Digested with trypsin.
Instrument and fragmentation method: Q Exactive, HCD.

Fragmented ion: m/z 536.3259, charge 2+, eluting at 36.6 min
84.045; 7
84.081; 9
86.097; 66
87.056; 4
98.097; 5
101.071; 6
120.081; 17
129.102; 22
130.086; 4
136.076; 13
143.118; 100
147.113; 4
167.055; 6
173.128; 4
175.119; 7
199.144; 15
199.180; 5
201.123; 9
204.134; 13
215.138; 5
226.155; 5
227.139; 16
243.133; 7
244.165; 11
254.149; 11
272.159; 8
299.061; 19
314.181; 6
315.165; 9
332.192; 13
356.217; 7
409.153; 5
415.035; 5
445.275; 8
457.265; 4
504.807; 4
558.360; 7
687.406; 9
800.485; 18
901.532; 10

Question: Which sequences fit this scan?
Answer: (cam)-LTLELIQGK [85%]

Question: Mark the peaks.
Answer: y1 +K 147.11 | y2 +G 204.13 | y3 +Q 332.19 | y4 +I 445.28 | y5 +L 558.36 | y6 +E 687.41 | y7 +L 800.49 | y8 +T 901.53 | b2 +(cam)-LT 272.16 | y1-H2O 129.10 | y1-NH3 130.09 | y3-H2O 314.18 | y3-NH3 315.17 | b2-H2O 254.15 | a1 143.12 | a2 244.17 | int. TL 215.14 | int. LE 243.13 | int. LEL 356.22 | int. TLEL 457.27 | imm. E-H2O 84.05 | imm. K-NH3 84.08 | imm. L/I 86.10 | imm. Q 101.07

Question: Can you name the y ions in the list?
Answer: y1, y2, y3, y4, y5, y6, y7 and y8.

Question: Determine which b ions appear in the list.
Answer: b2.